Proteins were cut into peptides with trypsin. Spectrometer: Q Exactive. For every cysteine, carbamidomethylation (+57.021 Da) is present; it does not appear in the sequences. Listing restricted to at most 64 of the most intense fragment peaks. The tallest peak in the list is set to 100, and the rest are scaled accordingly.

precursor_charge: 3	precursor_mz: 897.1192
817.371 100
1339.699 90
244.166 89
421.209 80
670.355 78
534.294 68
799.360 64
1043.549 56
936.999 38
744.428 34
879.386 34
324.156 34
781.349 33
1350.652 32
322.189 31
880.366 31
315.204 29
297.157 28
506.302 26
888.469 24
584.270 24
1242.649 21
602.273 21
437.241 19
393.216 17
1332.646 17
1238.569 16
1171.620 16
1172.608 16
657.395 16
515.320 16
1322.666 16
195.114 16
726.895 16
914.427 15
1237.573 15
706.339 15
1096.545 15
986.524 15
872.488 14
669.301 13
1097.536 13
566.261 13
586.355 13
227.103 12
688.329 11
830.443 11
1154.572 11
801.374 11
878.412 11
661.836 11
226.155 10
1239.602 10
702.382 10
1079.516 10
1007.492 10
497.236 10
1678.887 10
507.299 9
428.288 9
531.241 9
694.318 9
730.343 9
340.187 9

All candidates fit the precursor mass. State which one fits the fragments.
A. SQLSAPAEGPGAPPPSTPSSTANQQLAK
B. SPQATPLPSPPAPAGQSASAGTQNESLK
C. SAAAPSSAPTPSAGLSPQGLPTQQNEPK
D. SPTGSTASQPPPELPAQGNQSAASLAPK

Candidate D, SPTGSTASQPPPELPAQGNQSAASLAPK. The counts of b and y ions that match are 1 for A, 0 for B, 2 for C and 24 for D.

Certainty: 99%
Ion assignments: 244.166 [y2], 315.204 [y3], 428.288 [y4], 515.320 [y5], 586.355 [y6], 657.395 [y7], 744.428 [y8], 872.488 [y9], 986.524 [y10], 1043.549 [y11], 1171.620 [y12], 1242.649 [y13], 1339.699 [y14], 670.355 [y14++], 726.895 [y15++], 1678.887 [y17], 888.469 [y18++], 936.999 [y19++], 531.241 [b6], 602.273 [b7], 817.371 [b9], 914.427 [b10], 1237.573 [b13], 1350.652 [b14], 226.155 [y2-H2O], 1154.572 [y12-NH3], 1322.666 [y14-NH3], 661.836 [y14-NH3++], 584.270 [b7-H2O], 799.360 [b9-H2O], 1332.646 [b14-H2O], 195.114 [int. PP], 227.103 [int. PE], 297.157 [int. PAQ], 324.156 [int. PPE], 340.187 [int. PEL], 421.209 [int. PPPE], 437.241 [int. PPEL], 534.294 [int. PPPEL], 1238.569 [b13 isotope]